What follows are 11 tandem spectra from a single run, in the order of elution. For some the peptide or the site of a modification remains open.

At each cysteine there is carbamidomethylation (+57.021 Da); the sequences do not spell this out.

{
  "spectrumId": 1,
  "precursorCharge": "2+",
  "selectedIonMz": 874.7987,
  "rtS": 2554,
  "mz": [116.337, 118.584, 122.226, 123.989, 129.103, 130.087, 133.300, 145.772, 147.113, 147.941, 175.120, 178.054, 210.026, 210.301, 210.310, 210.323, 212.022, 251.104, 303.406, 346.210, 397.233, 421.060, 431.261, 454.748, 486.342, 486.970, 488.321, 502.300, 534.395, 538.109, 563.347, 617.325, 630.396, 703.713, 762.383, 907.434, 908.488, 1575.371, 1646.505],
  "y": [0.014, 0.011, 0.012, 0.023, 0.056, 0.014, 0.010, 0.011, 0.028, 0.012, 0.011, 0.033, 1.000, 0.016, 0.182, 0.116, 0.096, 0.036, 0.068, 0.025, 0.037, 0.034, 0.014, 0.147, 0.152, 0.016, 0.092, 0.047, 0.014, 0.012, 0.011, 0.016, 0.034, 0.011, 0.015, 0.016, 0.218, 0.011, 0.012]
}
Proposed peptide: no reliable match
Measured neutral mass: 1747.583 Da

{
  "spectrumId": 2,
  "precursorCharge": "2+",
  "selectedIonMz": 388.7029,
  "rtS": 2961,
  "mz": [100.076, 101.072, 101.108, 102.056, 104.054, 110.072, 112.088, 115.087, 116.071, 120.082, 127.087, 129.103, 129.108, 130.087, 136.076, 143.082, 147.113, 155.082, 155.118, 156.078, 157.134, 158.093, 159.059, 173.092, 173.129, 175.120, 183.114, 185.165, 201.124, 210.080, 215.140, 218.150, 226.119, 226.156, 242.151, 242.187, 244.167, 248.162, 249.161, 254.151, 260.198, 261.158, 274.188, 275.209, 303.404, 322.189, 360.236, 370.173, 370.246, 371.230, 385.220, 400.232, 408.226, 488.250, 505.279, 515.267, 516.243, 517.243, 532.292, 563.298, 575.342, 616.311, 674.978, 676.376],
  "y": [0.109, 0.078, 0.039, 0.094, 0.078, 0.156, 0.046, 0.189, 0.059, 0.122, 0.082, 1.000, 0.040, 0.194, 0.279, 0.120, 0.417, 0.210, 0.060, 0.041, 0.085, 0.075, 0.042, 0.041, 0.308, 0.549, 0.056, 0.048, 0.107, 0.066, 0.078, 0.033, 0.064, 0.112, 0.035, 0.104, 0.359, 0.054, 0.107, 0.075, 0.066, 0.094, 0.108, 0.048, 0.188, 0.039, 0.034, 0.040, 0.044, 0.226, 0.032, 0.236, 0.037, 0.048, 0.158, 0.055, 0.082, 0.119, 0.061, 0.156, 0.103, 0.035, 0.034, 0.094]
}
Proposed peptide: AAEPFNK
ID confidence: 0.80
Measured neutral mass: 775.391 Da
Fragment assignments: 101.108 = Imm-K | 102.056 = Imm-E | 115.087 = a2 | 120.082 = Imm-F | 129.103 = y1-H2O | 130.087 = y1-NH3 | 143.082 = b2 | 147.113 = y1 | 261.158 = y2 | 408.226 = y3 | 488.250 = y4-NH3 | 505.279 = y4 | 516.243 = b5 | 616.311 = y5-H2O

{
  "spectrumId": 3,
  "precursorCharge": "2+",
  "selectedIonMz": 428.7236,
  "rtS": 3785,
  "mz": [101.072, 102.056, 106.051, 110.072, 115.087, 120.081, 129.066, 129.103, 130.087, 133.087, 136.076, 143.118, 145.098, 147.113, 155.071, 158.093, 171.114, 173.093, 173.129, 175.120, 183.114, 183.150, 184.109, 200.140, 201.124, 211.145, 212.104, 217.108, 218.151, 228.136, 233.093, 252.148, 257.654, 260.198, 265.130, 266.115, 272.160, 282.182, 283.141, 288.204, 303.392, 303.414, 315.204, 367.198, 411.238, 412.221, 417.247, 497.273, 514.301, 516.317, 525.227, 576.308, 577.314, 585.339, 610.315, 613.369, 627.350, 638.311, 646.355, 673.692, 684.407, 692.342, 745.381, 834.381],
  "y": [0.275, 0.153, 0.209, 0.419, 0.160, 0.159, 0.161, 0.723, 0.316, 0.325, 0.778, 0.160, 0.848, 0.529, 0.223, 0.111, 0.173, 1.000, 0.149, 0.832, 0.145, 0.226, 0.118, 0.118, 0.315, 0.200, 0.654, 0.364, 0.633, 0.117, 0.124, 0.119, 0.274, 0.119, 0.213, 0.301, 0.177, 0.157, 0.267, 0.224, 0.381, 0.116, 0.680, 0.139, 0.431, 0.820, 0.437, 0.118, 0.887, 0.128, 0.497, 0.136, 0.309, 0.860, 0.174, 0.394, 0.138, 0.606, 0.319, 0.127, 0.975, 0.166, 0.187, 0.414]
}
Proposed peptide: NPMPELR
ID confidence: 0.85
Elemental formula: C36H61N11O11S
Matched intensity: 17%
Protein match: MIP16732p (CG15721-RA, D3DMR5)
Organism: Drosophila melanogaster
Measured neutral mass: 855.433 Da
Fragment assignments: 102.056 = Imm-E | 158.093 = y1-NH3 | 175.120 = y1 | 184.109 = a2 | 212.104 = b2 | 257.654 = y4(2+) | 288.204 = y2 | 417.247 = y3 | 497.273 = y4-NH3 | 514.301 = y4

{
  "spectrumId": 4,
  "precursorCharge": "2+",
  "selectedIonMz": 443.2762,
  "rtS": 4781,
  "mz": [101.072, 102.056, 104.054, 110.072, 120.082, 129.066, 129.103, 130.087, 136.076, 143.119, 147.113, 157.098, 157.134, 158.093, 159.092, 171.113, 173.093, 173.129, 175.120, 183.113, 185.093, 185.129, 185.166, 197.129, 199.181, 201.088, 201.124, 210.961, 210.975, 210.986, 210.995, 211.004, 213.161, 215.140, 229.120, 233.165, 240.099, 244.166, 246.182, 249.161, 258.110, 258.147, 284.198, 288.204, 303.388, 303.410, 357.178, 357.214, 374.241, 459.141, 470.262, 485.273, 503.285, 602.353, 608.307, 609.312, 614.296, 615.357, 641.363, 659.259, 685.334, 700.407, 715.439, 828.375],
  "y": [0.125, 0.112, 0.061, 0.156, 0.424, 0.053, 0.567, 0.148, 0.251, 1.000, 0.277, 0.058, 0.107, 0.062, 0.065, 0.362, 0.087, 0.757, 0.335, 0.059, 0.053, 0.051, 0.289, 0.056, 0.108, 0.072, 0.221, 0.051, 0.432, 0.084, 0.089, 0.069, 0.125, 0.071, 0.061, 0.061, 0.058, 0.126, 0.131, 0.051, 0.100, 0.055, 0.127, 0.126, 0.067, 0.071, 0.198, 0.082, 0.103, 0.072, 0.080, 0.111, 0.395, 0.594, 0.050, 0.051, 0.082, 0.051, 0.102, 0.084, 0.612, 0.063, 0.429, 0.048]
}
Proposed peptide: GLLVEQVK
ID confidence: 0.95
Elemental formula: C40H72N10O12
Matched intensity: 44%
Measured neutral mass: 884.538 Da
Fragment assignments: 101.072 = Imm-Q | 102.056 = Imm-E | 129.103 = y1-H2O | 130.087 = y1-NH3 | 143.119 = a2 | 147.113 = y1 | 171.113 = b2 | 246.182 = y2 | 284.198 = b3 | 357.178 = VEQ internal | 357.214 = y3-NH3 | 374.241 = y3 | 470.262 = LVEQ internal | 485.273 = y4-H2O | 503.285 = y4 | 602.353 = y5 | 715.439 = y6

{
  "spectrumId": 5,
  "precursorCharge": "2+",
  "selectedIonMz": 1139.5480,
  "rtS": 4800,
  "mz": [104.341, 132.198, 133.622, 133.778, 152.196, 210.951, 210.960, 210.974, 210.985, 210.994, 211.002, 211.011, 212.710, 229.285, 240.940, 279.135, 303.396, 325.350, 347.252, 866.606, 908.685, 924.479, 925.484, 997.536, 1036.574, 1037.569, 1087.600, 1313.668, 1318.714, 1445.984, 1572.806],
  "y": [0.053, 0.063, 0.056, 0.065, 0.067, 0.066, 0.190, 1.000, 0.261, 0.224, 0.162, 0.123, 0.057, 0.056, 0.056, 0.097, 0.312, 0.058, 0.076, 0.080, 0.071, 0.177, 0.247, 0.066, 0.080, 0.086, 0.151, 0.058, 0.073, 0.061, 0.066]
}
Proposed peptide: no peptide assigned
Measured neutral mass: 2277.081 Da

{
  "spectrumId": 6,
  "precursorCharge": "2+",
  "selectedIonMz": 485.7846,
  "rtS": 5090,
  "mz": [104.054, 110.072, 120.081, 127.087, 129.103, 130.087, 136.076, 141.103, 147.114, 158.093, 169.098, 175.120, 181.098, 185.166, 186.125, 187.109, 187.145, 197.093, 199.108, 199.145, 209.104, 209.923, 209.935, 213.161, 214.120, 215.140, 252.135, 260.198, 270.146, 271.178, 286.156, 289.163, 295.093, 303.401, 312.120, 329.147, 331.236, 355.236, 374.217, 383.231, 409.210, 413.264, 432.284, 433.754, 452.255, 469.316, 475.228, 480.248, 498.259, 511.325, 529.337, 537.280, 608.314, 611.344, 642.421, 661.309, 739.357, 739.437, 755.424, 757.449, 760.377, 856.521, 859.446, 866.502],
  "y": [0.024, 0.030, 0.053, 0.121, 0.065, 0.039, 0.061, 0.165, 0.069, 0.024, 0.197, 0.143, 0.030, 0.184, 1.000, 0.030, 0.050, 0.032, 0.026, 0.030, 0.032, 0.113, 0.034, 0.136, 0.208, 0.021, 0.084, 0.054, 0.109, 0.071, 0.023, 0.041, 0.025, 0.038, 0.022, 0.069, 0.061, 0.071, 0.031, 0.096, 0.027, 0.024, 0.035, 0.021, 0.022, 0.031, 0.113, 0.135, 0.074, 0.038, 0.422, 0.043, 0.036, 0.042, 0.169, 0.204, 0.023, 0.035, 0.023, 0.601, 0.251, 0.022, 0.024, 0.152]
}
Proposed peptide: NVSLAEPIK
ID confidence: 0.50
Measured neutral mass: 969.555 Da
Fragment assignments: 129.103 = y1-H2O | 130.087 = y1-NH3 | 147.114 = y1 | 186.125 = a2 | 197.093 = b2-NH3 | 214.120 = b2 | 260.198 = y2 | 739.437 = y7-H2O | 757.449 = y7 | 856.521 = y8
Probable second peptide in the scan: LVVWGENR, 2+, precursor 486.77. Ions: 175.120 = y1 | 213.161 = b2 | 289.163 = y2 | 475.228 = y4 | 661.309 = y5 | 760.377 = y6 | 859.446 = y7

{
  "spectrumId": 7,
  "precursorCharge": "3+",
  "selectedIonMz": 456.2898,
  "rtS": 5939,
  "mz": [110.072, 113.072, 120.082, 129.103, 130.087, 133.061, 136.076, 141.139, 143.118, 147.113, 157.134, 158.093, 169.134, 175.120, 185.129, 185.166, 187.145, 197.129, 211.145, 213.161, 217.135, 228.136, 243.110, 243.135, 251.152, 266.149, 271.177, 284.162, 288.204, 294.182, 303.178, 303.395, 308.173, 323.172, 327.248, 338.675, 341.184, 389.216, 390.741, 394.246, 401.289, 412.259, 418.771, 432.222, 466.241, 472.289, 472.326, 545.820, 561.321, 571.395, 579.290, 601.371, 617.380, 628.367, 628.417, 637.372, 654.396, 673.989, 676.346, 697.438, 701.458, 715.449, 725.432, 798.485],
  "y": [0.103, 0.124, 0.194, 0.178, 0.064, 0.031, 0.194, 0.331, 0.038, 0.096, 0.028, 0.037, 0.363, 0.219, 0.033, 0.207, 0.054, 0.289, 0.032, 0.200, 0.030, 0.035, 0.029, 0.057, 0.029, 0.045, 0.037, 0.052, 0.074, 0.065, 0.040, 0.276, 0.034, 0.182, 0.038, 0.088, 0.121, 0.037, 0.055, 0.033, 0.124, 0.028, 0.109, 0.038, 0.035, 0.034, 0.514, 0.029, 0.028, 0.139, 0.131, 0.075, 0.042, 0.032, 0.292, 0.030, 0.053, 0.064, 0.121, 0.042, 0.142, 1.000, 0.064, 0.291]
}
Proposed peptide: not identified
Measured neutral mass: 1365.848 Da

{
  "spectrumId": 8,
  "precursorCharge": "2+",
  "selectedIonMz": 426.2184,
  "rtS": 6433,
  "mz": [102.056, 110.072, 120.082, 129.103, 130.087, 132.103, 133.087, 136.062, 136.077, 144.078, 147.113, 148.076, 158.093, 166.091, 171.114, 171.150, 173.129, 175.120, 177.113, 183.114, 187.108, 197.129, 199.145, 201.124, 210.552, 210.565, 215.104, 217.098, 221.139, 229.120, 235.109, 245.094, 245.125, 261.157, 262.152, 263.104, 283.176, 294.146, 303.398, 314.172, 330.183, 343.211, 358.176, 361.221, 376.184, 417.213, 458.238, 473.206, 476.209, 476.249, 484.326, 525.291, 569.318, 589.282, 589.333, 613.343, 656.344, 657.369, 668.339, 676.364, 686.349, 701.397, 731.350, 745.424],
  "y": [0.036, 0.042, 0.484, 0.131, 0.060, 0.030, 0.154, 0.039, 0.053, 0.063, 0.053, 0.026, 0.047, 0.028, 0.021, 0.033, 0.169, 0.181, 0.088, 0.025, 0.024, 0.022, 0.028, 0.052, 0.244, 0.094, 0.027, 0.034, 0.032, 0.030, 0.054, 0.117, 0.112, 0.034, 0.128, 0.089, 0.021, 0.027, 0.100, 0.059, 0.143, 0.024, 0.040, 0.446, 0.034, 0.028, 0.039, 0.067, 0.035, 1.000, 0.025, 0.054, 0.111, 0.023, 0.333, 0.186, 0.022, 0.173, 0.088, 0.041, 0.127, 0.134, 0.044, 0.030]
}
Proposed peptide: no confident match
Measured neutral mass: 850.422 Da

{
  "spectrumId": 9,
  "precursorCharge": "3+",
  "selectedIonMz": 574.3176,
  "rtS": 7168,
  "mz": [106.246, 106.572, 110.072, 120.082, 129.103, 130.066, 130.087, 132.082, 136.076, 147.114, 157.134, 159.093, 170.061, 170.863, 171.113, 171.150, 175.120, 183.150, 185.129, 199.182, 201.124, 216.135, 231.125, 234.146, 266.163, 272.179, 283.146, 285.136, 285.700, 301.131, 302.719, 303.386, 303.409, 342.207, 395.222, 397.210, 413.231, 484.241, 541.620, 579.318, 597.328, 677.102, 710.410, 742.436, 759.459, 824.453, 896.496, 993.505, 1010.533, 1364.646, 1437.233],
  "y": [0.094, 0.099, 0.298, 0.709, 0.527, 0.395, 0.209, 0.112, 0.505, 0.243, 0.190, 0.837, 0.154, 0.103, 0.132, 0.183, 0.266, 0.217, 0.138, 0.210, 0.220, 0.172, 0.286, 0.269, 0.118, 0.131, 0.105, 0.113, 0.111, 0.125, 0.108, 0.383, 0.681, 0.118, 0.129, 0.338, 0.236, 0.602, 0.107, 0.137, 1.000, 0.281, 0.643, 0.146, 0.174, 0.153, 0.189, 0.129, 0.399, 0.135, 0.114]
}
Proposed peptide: unknown
Measured neutral mass: 1719.931 Da

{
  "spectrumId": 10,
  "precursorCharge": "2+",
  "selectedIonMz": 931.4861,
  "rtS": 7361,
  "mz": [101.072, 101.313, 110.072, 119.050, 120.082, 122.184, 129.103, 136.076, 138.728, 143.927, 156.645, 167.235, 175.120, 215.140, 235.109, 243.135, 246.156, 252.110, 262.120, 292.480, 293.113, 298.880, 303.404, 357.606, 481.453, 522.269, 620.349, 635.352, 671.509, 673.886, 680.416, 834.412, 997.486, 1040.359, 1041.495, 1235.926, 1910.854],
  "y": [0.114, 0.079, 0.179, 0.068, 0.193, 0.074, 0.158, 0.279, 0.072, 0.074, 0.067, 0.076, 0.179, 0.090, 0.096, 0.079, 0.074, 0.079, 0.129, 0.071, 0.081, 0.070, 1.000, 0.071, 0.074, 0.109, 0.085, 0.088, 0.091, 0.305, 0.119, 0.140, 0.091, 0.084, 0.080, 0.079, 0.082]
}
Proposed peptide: unidentified
Measured neutral mass: 1860.958 Da

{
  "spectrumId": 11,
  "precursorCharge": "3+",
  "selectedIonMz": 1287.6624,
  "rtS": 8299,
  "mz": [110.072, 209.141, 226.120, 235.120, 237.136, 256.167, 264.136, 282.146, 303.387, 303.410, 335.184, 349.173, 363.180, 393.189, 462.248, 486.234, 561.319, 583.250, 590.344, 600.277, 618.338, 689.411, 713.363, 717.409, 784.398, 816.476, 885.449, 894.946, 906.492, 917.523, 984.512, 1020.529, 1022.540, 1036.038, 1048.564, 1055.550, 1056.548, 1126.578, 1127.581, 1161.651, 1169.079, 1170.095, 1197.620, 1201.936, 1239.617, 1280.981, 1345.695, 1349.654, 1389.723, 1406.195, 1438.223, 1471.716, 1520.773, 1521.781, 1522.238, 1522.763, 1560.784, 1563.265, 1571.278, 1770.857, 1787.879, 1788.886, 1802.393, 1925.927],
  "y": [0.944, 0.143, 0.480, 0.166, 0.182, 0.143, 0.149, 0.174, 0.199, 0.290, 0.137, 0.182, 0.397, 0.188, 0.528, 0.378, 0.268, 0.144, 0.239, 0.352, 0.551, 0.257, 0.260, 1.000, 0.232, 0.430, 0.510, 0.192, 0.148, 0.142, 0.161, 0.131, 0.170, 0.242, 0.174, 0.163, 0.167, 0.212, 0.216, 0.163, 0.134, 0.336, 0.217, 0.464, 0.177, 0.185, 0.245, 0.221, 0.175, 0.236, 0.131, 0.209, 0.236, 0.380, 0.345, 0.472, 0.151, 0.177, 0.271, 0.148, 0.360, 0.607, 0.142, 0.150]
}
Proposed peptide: unknown
Measured neutral mass: 3859.965 Da

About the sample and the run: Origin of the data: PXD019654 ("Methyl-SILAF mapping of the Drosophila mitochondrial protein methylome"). In terms of species, the sample is from Drosophila melanogaster. Protease used: trypsin. Fragmentation used: HCD.